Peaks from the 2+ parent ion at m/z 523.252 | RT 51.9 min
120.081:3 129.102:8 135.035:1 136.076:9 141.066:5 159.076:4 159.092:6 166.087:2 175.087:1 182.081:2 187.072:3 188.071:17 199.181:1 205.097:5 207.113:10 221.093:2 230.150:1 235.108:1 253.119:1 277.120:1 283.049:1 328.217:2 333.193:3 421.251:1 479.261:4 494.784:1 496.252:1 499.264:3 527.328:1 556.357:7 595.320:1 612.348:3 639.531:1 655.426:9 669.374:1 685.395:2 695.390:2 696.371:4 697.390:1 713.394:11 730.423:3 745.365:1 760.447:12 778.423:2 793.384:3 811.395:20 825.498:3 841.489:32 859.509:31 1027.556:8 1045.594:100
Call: AYDTVRSSF
Match confidence: 0.99
Alternatives: none found
Mods: none | Chemical formula: C46H68N12O16 | Monoisotopic mass: 1044.4876 Da | Bonds covered: 6 of 8 | Order not shown by the fragments: A1-Y2, R6-S7
Annotation:
* 166.087 = y1
* 253.119 = y2
* 496.252 = y4
* 595.320 = y5
* 696.371 = y6
* 811.395 = y7
* 235.108 = b2
* 793.384 = b7
* 207.113 = a2
* 120.081 = immonium F
* 136.076 = immonium Y
Looks chimeric with: GEVGRITKW, charge 2, m/z 523.29; its peaks: b2 187.072, y1 205.097, y2 333.193, b5 499.264, b6 612.348, b7 713.394, y6 760.447, b8 841.489

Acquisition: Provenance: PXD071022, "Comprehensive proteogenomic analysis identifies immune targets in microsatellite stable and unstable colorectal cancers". Organism of origin: Homo sapiens. The sample: material: primary tumor tissue (sigmoid colon); clinical group: colon adenocarcinoma; extract: HLA class I peptides (W6/32 immunoprecipitation). Digestion enzyme: none used. The instrument used was Orbitrap Ascend.